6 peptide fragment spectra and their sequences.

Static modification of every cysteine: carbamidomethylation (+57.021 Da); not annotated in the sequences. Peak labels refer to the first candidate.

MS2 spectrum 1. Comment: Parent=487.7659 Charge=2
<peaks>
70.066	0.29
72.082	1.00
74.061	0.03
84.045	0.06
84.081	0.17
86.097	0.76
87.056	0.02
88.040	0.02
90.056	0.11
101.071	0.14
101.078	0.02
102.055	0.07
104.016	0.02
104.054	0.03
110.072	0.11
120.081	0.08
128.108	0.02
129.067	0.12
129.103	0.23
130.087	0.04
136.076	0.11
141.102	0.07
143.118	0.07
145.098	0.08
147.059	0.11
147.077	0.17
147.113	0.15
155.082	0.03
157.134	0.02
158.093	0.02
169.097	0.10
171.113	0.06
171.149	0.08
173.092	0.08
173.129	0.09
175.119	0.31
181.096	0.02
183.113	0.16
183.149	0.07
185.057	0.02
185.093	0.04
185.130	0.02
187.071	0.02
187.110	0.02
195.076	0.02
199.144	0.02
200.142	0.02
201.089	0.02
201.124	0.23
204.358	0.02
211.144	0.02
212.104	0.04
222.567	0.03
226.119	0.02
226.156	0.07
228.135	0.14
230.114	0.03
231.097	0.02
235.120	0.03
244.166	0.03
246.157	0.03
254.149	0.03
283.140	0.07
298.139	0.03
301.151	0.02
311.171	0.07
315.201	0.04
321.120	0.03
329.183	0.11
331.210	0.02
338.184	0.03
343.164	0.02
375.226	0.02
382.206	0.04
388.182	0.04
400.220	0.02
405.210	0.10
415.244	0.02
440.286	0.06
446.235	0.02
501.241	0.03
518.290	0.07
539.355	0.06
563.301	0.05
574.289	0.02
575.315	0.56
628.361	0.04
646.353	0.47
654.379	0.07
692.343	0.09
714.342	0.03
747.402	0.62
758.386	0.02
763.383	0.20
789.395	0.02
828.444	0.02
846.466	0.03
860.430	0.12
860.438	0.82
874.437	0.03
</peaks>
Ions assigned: y1 +R 175.119, y3 +TE 405.210, y4 +I 518.290, y5 +G 575.315, y6 +A 646.353, y7 +T 747.402, y8 +V 846.466, b2 +GA 129.067, b3 +V 228.135, b4 +T 329.183, b5 +A 400.220, y1-NH3 158.093, y3-NH3 388.182, b4-H2O 311.171, b5-H2O 382.206, a2 101.071, a3 200.142, internal-AV-CO 143.118, internal-TA-CO 145.098, internal-TA-H2O 155.082, internal-AV 171.113, internal-TA 173.092, internal-VT-CO 173.129, internal-VT-H2O 183.113, internal-VT 201.124, internal-TAG-H2O 212.104, internal-TAG 230.114, internal-TE 231.097, immonium V 72.082, immonium T 74.061, immonium E-H2O 84.045, immonium L/I 86.097, immonium E 102.055
Peptide call: GAVTAGITER (confidence 0.99)
Intensity explained: 56%
Backbone bonds with an ion: 7 of 9
From protein: Uncharacterized protein (SMACR_01267, A0A8S9A063)
Protein positions: 580-589

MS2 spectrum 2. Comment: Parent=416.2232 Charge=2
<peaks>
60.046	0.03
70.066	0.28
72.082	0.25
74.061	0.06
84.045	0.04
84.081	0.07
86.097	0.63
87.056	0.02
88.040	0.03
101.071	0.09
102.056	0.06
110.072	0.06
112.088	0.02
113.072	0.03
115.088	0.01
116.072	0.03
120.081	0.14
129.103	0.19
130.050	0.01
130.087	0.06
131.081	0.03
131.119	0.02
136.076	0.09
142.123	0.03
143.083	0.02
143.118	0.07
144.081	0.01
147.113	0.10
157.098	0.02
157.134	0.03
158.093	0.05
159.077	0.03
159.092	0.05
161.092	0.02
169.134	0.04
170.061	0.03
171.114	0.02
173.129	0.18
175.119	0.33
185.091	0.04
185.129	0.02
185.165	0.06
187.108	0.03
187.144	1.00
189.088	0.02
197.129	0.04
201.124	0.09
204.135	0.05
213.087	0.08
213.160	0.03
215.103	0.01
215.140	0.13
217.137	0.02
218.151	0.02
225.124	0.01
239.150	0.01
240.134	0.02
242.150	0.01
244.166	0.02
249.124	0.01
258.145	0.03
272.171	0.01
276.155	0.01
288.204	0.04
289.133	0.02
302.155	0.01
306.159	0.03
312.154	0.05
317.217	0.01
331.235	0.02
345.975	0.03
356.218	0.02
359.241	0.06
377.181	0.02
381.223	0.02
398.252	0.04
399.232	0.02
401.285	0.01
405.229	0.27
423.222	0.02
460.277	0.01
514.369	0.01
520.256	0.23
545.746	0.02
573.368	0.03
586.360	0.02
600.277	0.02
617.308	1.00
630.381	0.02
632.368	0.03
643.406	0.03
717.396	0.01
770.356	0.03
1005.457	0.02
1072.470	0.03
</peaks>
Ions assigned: y1 +R 175.119, y2 +M 306.159, y3 +V 405.229, y4 +D 520.256, y5 +P 617.308, b2 +TL 215.140, y1-NH3 158.093, y2-NH3 289.133, y5-NH3 600.277, b2-H2O 197.129, a1 74.061, a2 187.144, internal-PD-CO 185.091, internal-DV-CO 187.108, internal-PD 213.087, internal-DV 215.103, internal-PDV 312.154, immonium P 70.066, immonium V 72.082, immonium L/I 86.097, immonium D 88.040, immonium R-NH3 112.088
Peptide call: TLPDVMR (confidence 0.99)
Intensity explained: 63%
Backbone bonds with an ion: 5 of 6
From protein: Nitrite reductase [NAD(P)H] (SMACR_03842, A0A8S9A529)
Protein positions: 377-383

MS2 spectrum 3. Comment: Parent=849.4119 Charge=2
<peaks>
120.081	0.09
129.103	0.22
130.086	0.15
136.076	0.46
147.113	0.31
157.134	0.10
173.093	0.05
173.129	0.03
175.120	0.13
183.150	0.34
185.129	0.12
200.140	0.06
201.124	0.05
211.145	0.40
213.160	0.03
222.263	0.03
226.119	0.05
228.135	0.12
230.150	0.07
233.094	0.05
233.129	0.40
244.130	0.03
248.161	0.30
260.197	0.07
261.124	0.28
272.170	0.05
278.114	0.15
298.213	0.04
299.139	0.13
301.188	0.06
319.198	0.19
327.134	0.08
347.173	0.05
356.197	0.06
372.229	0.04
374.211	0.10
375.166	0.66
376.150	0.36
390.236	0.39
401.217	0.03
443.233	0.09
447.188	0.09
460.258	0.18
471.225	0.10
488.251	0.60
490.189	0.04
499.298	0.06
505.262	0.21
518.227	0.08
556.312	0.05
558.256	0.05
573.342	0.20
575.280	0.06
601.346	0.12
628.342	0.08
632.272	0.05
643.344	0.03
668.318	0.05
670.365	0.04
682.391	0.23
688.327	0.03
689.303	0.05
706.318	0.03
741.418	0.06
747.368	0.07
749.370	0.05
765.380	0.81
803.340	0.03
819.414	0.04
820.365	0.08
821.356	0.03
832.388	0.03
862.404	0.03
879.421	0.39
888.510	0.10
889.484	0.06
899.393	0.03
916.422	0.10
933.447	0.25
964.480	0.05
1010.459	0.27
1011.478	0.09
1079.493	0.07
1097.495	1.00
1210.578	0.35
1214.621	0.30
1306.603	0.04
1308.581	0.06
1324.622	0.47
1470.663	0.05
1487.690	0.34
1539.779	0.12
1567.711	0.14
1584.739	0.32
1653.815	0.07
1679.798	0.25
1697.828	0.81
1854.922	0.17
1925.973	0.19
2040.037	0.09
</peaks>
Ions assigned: y1 +K 147.113, y2 +T 248.161, y3 +A 319.198, y4 +A 390.236, y5 +D 505.262, y7 +PY 765.380, y8 +N 879.421, y9 +M 1010.459, y10 +S 1097.495, y11 +L 1210.578, y12 +N 1324.622, y13 +Y 1487.690, y14 +P 1584.739, b2 +LP 211.145, b3 +Y 374.211, b4 +N 488.251, b7 +LSM 819.414, b8 +N 933.447, y1-H2O 129.103, y1-NH3 130.086, y2-H2O 230.150, y3-H2O 301.188, y4-H2O 372.229, y7-H2O 747.368, y10-H2O 1079.493, y12-H2O 1306.603, y13-NH3 1470.663, y14-NH3 1567.711, b3-H2O 356.197, b4-NH3 471.225, b8-NH3 916.422, a2 183.150, a4 460.258, precursor 1697.828, internal-AT 173.093, internal-LS-CO 173.129, internal-NL-CO 200.140, internal-LS 201.124, internal-AAT-H2O 226.119, internal-NL 228.135, internal-PY-CO 233.129, internal-AAT 244.130, internal-PY 261.124, internal-YN 278.114, internal-PYN 375.166, internal-PYD 376.150, internal-PYDA 447.188, internal-PYDAA 518.227, internal-PYNLS 575.280, immonium Y 136.076
Peptide call: LPYNLSMNPYDAATK (confidence 0.99)
Intensity explained: 75%
Backbone bonds with an ion: 13 of 14
From protein: Uncharacterized protein (SMACR_01567, A0A8S9A1I9)
Protein positions: 431-445

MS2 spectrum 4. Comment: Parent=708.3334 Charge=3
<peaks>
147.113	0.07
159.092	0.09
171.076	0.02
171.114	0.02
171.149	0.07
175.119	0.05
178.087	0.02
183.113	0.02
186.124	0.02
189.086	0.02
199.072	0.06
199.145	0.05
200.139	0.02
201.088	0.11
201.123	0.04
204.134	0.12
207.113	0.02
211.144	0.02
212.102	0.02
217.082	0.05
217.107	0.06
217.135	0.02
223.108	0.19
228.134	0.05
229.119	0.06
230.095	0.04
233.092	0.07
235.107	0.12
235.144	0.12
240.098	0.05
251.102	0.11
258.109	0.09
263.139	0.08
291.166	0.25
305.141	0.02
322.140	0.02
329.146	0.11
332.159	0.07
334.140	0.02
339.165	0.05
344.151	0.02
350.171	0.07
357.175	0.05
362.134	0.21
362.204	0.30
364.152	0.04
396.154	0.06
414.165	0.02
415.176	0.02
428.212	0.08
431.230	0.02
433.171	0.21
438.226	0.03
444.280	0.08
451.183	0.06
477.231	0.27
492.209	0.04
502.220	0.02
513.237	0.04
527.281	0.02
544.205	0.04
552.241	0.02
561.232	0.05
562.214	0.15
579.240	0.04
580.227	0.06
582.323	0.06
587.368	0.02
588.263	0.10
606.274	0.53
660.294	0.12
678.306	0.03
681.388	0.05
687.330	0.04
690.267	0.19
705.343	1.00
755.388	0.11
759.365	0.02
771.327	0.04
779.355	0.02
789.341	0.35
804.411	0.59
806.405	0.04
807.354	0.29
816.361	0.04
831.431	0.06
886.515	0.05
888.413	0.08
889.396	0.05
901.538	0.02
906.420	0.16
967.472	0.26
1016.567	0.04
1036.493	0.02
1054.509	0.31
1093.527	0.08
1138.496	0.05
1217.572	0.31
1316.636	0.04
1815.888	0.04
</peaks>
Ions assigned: y1 +K 147.113, y2 +G 204.134, y3 +S 291.166, y4 +A 362.204, y5 +D 477.231, y6 +E 606.274, y7 +V 705.343, y8 +V 804.411, y9 +Y 967.472, y10 +S 1054.509, y11 +Y 1217.572, y12 +V 1316.636, b2 +ES 217.082, b4 +YA 451.183, b5 +E 580.227, b7 +QV 807.354, b8 +V 906.420, y2-H2O 186.124, y6-H2O 588.263, y7-H2O 687.330, y10-H2O 1036.493, b2-H2O 199.072, b3-H2O 362.134, b4-H2O 433.171, b5-H2O 562.214, b6-H2O 690.267, b7-H2O 789.341, b8-H2O 888.413, b8-NH3 889.396, b10-H2O 1138.496, a2 189.086, a7 779.355, internal-VV-CO 171.149, internal-VV 199.145, internal-QV-CO 200.139, internal-AE 201.088, internal-VE-CO 201.123, internal-YA-CO 207.113, internal-SY-CO 223.108, internal-QV 228.134, internal-VE 229.119, internal-SY-H2O 233.092, internal-YA 235.107, internal-VY-CO 235.144, internal-EQ-H2O 240.098, internal-SY 251.102, internal-EQ 258.109, internal-VY 263.139, internal-SYA 322.140, internal-AEQ 329.146, internal-VYS-H2O 332.159, internal-EQV-H2O 339.165, internal-VYS 350.171, internal-EQV 357.175, internal-YAE 364.152, internal-YSY-H2O 396.154, internal-YSY 414.165, internal-AEQV 428.212, internal-YAEQ 492.209, internal-VYSY 513.237
Peptide call: ESYAEQVVYSYVVEDASGK (confidence 0.99)
Intensity explained: 83%
Backbone bonds with an ion: 15 of 18
From protein: Glycylpeptide N-tetradecanoyltransferase (SMACR_07452, A0A8S8ZCQ8)
Protein positions: 425-443

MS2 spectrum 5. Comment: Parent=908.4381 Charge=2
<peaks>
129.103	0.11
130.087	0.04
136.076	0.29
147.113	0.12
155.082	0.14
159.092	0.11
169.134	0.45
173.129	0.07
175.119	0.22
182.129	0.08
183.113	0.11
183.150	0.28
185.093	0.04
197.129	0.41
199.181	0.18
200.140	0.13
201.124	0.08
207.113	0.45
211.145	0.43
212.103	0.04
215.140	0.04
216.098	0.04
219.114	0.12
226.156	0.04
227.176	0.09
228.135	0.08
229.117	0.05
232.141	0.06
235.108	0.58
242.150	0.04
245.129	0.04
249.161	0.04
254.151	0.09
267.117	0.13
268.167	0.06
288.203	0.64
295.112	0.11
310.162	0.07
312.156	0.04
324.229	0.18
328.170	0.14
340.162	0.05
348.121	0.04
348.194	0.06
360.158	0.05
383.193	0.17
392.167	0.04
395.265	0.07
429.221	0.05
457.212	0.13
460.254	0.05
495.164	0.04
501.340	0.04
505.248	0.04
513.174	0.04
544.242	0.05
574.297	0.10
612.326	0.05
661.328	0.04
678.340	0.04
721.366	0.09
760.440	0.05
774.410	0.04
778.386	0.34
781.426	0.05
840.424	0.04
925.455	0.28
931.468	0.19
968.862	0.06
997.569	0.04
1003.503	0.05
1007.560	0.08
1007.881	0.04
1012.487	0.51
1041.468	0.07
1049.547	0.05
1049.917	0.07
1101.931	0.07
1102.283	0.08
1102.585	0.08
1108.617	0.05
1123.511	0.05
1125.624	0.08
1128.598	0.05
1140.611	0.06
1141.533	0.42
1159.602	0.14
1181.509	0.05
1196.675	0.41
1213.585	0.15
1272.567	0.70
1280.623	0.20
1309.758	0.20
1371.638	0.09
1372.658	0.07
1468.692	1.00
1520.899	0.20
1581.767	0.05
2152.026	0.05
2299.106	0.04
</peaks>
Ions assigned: y1 +R 175.119, y2 +L 288.203, y4 +GD 460.254, y5 +N 574.297, y6 +F 721.366, y7 +G 778.386, y8 +F 925.455, y9 +S 1012.487, y10 +E 1141.533, y11 +M 1272.567, y12 +V 1371.638, y13 +P 1468.692, y14 +L 1581.767, b2 +AY 235.108, b3 +L 348.194, y10-H2O 1123.511, a2 207.113, internal-PV-CO 169.134, internal-LP-CO 183.150, internal-PV 197.129, internal-DL-CO 201.124, internal-LP 211.145, internal-DL 229.117, internal-PVM 328.170, internal-MES 348.121, internal-VME 360.158, internal-PVME 457.212, internal-PVMES 544.242, immonium Y 136.076
Peptide call: AYLPVMESFGFNGDLR (confidence 0.99)
Intensity explained: 57%
Backbone bonds with an ion: 13 of 15
From protein: Elongation factor 2 (SMACR_00852, A0A8S9A7J5)
Protein positions: 771-786

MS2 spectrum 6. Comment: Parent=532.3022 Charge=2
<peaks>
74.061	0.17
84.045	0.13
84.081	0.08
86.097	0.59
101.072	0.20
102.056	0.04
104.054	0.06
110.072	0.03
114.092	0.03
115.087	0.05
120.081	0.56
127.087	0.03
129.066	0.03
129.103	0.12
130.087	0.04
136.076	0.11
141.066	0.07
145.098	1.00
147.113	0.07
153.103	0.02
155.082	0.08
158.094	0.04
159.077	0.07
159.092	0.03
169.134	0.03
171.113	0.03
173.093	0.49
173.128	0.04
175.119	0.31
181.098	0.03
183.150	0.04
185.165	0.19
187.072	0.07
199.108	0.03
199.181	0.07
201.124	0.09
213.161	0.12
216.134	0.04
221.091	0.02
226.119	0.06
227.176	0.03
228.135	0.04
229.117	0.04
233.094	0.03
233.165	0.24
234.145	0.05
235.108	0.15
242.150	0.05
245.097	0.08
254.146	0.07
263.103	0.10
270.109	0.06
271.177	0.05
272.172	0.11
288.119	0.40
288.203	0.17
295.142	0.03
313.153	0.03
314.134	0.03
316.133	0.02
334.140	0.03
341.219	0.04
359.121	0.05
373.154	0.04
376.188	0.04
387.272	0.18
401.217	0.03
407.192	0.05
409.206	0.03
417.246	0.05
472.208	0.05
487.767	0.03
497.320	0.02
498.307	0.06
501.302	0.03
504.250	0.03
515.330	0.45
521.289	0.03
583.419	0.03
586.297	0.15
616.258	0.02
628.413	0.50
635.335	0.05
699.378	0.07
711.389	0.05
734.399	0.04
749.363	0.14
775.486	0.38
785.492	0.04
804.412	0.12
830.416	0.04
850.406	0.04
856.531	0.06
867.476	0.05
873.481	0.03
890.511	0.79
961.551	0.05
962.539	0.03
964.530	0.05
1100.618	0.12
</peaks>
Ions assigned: y1 +R 175.119, y2 +L 288.203, y3 +V 387.272, y4 +Q 515.330, y5 +L 628.413, y6 +F 775.486, y7 +D 890.511, y8 +A 961.551, b2 +TA 173.093, b3 +D 288.119, y1-NH3 158.094, y2-NH3 271.177, y4-H2O 497.320, y4-NH3 498.307, y7-NH3 873.481, b2-H2O 155.082, b3-H2O 270.109, a1 74.061, a2 145.098, internal-AD-CO 159.077, internal-VL-CO 185.165, internal-AD 187.072, internal-VL 213.161, internal-QV 228.135, internal-DF-CO 235.108, internal-LQ 242.150, internal-DF 263.103, internal-ADF 334.140, internal-LQV 341.219, internal-DFL 376.188, internal-DFLQ 504.250, immonium Q-NH3 84.045, immonium L/I 86.097, immonium Q 101.072, immonium F 120.081
Peptide call: TADFLQVLR via the M+1 peak (confidence 0.90); alternatively VPGVFIEFR (confidence 0.05)
Intensity explained: 69%
Backbone bonds with an ion: 8 of 8

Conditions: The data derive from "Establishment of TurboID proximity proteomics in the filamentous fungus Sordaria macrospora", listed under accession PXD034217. The sample derives from Sordaria macrospora. Peptides were generated by digestion with trypsin. Note that the instrument was Q Exactive HF. Where isotope peaks gave a fragment's charge, it was converted to its singly charged m/z.